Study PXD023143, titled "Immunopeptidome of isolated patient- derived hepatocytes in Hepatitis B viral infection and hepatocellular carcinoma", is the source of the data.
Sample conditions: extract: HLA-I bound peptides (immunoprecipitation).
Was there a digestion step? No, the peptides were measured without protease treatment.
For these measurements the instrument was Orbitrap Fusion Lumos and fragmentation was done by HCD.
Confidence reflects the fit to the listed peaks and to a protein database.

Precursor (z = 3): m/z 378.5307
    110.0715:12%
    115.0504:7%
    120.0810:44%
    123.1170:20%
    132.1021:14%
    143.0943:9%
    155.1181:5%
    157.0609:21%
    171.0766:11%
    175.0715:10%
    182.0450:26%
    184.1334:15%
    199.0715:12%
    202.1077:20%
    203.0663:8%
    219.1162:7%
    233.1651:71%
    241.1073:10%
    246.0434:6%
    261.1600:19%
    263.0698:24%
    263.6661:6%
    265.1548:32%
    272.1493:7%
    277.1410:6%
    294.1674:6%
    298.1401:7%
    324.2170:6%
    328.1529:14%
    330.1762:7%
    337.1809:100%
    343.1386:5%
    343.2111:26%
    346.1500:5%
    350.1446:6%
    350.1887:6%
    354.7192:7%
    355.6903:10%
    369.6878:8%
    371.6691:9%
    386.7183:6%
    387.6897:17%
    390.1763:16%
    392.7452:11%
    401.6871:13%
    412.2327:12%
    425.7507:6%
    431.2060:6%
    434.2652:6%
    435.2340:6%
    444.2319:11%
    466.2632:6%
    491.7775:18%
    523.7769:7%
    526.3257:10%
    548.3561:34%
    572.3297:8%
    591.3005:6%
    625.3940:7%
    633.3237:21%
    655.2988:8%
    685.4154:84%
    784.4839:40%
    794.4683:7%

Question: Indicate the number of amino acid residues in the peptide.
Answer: 9 residues in total.

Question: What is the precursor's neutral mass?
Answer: 1132.570 Da [(m/z − 1.00728) × 3].

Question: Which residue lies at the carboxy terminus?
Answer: L/I, leucine or isoleucine.

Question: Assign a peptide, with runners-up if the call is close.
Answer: SDM[+15.9949]VHRFLL
Chance of being right: 0.99

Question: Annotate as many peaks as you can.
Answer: {"132.10": "y1", "548.36": "y4", "685.42": "y5", "343.21": "y5++", "784.48": "y6", "392.75": "y6++", "466.26": "y7++", "523.78": "y8++", "203.07": "b2", "371.67": "b6++", "434.27": "y7-CH4SO++", "491.78": "y8-CH4SO++", "175.07": "a2", "110.07": "imm(H)", "120.08": "imm(F)"}

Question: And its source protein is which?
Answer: Endoplasmic reticulum aminopeptidase 1 (ERAP1, Q9NZ08), residues 574 to 582.

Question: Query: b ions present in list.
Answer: b2 and b6.